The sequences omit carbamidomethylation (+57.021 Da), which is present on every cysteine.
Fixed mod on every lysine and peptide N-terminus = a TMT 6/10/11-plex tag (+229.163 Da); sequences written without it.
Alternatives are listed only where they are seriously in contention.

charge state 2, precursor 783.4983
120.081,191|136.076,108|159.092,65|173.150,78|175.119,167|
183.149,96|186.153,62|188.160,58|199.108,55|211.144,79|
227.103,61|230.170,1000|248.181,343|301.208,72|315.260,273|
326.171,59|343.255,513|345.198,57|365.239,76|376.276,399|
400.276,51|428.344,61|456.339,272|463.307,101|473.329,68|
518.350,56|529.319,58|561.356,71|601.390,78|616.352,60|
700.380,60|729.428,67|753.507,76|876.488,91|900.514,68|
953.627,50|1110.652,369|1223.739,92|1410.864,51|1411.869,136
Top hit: LLPLSVTPEVLR (0.99)
Modified residues: only the fixed ones; Molecular formula: C70[13C]4H129N16[15N]O19; Precursor error: +4.2 ppm; Precursor neutral mass: 1564.982 Da; Residues the ladder does not order: P3-L4, V6-T7, P8-L11
Fragment annotation:
mz,ion
175.119,y1 +R
900.514,y8
1110.652,y10 +PL
1223.739,y11 +L
343.255,b1 +L
456.339,b2 +L
753.507,b5 +PLS
953.627,b7 +VT
315.260,a1
428.344,a2
326.171,internal PEV
230.170,cleaved tag

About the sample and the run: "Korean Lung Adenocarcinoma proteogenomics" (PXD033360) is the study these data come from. Sample species: Homo sapiens. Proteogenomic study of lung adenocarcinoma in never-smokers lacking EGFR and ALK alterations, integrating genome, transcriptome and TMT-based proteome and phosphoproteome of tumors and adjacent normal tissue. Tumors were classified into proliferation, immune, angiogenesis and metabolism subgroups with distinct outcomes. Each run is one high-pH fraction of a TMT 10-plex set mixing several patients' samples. Recorded for this sample: material: lung tissue; clinical group: never-smoker lung adenocarcinoma without EGFR or ALK alteration; extract: tryptic peptides, high-pH reversed-phase fraction, global proteome; fraction: 2. The protein sample was treated with trypsin for digestion. The spectra come from Q Exactive, and fragmentation was by HCD.